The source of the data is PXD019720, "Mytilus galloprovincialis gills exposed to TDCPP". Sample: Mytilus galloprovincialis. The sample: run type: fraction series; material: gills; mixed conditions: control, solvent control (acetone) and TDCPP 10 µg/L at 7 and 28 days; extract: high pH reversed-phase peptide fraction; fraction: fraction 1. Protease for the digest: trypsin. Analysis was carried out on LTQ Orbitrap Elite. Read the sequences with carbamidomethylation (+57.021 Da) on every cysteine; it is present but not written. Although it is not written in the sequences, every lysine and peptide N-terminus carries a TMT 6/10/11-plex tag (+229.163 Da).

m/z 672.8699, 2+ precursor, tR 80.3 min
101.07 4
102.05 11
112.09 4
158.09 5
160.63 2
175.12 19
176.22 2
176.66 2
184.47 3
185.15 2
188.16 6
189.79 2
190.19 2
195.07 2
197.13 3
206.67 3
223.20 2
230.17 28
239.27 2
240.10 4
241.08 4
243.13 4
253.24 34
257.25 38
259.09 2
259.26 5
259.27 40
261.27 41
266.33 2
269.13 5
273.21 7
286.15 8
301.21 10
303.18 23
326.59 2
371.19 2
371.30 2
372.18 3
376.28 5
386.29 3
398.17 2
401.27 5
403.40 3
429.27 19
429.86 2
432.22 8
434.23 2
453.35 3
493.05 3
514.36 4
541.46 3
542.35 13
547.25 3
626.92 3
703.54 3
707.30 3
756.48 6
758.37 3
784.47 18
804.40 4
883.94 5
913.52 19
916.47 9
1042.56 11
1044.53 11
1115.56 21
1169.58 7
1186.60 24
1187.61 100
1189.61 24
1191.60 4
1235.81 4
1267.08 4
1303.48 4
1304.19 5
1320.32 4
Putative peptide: AQIELEEQR [0.99]
Precursor error: +0.3 ppm
Share of listed intensity explained: 35%
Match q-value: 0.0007
Taxon: Mytilus galloprovincialis
Precursor neutral mass: 1343.725 Da
Residues the ladder does not order: E4-L5
Peak labels: 101.07 [immonium Q], 102.05 [immonium E], 112.09 [immonium R-NH3], 158.09 [y1-NH3], 175.12 [y1], 230.17 [whole tag], 273.21 [a1], 286.15 [y2-NH3], 301.21 [b1], 303.18 [y2], 371.19 [int. QIE], 372.18 [int. ELE], 401.27 [a2], 429.27 [b2], 432.22 [y3], 514.36 [a3], 542.35 [b3], 756.48 [a5], 784.47 [b5], 913.52 [b6], 916.47 [y7], 1042.56 [b7], 1044.53 [y8]